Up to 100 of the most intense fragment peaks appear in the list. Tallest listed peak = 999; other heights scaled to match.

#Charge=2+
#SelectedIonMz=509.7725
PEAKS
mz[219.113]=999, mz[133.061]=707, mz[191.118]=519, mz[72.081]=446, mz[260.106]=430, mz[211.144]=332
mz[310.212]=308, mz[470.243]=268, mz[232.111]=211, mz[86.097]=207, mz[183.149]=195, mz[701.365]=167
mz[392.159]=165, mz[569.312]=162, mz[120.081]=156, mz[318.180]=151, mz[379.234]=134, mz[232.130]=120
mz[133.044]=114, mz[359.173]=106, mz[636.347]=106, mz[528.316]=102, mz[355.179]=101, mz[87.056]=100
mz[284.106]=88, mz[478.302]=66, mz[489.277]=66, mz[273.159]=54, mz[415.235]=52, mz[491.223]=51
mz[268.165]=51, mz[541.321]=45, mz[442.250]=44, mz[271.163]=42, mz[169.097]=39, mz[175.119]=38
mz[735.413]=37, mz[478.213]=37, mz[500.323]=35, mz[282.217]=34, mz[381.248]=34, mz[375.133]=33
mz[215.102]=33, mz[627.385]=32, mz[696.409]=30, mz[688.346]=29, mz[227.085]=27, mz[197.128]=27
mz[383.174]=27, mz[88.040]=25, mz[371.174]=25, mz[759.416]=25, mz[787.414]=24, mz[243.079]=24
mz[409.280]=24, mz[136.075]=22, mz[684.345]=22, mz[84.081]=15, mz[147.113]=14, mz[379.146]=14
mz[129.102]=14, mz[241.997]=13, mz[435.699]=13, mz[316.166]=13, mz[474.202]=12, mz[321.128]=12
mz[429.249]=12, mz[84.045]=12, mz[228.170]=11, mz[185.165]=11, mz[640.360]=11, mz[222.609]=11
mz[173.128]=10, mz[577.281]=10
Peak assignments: y1 +N (133.061); y2 +V (232.130); y3 +C[Carbamidomethyl] (392.159); y4 +V (491.223); y6 +PI (701.365); b2 +AF (219.113); b3 +V (318.180); b4 +P (415.235); b5 +I (528.316); b6 +V (627.385); b7 +C[Carbamidomethyl] (787.414); y2-17 (215.102); y3-17 (375.133); y4-17 (474.202); y6-17 (684.345); a2 (191.118); a5 (500.323); a7 (759.416); int(PI-28) (183.149); int(VP) (197.128); int(PI) (211.144); int(VC[Carbamidomethyl]-28) (232.111); int(VC[Carbamidomethyl]) (260.106); int(VPI) (310.212); int(VC[Carbamidomethyl]V) (359.173); int(VPIV) (409.280); int(PIVC[Carbamidomethyl]) (470.243); int(PIVC[Carbamidomethyl]V) (569.312); immonium V (72.081); immonium L/I (86.097); immonium N (87.056); immonium F (120.081); immonium C(cam) (133.044)
Suggested sequence: AFVPIVC[Carbamidomethyl]VN, probability 99%
PTMs: carbamidomethylation on C7 | Molecular formula: C47H75N11O12S | Precursor mass error: -1.3 ppm | Neutral mass: 1017.530 Da | Cleavage: one end was not made by the enzyme

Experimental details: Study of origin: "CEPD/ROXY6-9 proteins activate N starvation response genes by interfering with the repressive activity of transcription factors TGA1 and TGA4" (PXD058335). Material from Arabidopsis thaliana was analysed. Sample conditions: strain: Col-0; material: root; treatment: biotin 150 µM, 1 h; extract: streptavidin pull-down of biotinylated proteins. Enzyme: trypsin. Acquisition was done on Q Exactive HF. The software merged each recognised isotope cluster into one peak at charge 1.